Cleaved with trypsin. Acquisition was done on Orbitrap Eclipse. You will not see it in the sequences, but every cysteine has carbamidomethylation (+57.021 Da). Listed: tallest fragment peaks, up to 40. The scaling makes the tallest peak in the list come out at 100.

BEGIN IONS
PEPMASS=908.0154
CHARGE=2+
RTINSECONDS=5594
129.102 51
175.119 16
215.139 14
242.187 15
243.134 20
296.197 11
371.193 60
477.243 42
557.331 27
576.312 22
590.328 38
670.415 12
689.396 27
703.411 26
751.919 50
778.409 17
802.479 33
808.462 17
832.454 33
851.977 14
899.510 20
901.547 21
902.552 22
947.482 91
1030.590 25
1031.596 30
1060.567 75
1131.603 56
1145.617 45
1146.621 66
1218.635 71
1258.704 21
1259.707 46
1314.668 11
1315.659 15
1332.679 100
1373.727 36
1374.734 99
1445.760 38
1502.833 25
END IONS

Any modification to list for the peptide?
No modifications to list.

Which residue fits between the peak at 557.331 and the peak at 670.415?
Subtraction gives 113.084, which matches the residue mass of leucine or isoleucine (L/I) (113.084).

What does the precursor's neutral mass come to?
Take the m/z, subtract 1.00728, multiply what remains by 2, and you get 1814.016 Da.

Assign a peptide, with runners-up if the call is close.
LSIKDIDEVILVGGSTR
Est. probability: 0.99

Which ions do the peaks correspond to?
y11 1145.617 | y5 477.243 | y13 1373.727 | y8 802.479 | y10 iso1 1031.596 | y7 689.396 | b5 557.331 | y10 1030.590 | y6 576.312 | y9 iso1 902.552 | y9 901.547 | y12 1258.704 | parent-NH3++ 899.510 | y1 175.119 | b6 670.415 | b3-H2O 296.197
Probably mixed in: IEQLNSAIDEISSQLR (2+, m/z 908.48): b2 243.134 | b3 371.193 | y5 590.328 | y6 703.411 | y7 832.454 | y8 947.482 | y9 1060.567 | y10 1131.603 | y11 1218.635 | y12 1332.679 | y13 1445.760